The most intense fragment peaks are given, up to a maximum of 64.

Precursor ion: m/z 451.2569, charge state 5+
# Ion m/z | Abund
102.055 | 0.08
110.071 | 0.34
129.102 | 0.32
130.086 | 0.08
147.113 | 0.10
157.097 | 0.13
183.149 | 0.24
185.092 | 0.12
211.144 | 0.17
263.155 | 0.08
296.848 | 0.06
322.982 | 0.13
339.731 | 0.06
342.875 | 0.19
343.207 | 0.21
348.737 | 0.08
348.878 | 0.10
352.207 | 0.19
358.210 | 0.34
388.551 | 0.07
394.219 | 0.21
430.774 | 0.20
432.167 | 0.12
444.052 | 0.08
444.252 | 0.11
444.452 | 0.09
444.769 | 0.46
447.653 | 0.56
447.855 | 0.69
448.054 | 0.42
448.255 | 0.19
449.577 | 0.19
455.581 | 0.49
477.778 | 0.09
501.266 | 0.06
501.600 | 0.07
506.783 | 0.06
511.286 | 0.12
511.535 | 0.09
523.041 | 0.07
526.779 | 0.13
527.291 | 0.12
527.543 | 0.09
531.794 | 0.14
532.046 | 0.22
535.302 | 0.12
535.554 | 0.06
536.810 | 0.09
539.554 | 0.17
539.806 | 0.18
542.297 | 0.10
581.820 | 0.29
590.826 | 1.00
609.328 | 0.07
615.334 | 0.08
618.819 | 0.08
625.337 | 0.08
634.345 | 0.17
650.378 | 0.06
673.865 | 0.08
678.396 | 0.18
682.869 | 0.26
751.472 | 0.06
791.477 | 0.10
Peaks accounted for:
- y1, 147.113
- y5^2, 348.737
- y7^2, 477.778
- y8^2, 542.297
- y9^2, 590.826
- y9^3, 394.219
- y10^2, 634.345
- y11^2, 682.869
- y11^3, 455.581
- y12^3, 501.266
- b2, 211.144
- b5^2, 263.155
- b7, 751.472
- b8^2, 444.769
- b8^3, 296.848
- b10^2, 536.810
- b10^3, 358.210
- y1-18, 129.102
- y1-17, 130.086
- y9-18^2, 581.820
- y10-18^2, 625.337
- y11-18^2, 673.865
- a2, 183.149
- parent-18^5, 447.653
- parent-17^5, 447.855
- PS-28 internal, 157.097
- PS internal, 185.092
- imm. E, 102.055
- imm. H, 110.071
- parent-17^5+i, 448.054
- parent-17^5+2i, 448.255
- y12^3+i, 501.600
Likeliest peptide: PLAKDLLHPSPEEEKRKHK
Confidence: 0.99
Other candidates: n/a
Modifications: none
Calculated monoisotopic mass: 2251.2437 Da
Precursor error: +2.0 ppm
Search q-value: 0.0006
Neutral mass: 2251.248 Da

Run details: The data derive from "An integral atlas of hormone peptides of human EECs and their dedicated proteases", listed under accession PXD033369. Sample organism: Homo sapiens. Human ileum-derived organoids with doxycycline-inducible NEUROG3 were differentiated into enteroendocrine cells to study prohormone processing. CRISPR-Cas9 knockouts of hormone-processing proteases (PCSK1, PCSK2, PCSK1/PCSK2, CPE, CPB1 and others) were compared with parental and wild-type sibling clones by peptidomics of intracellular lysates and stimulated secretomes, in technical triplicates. Sample conditions: genotype: CPE knockout. No protease was used to prepare these peptides. Acquired on Orbitrap Exploris 480.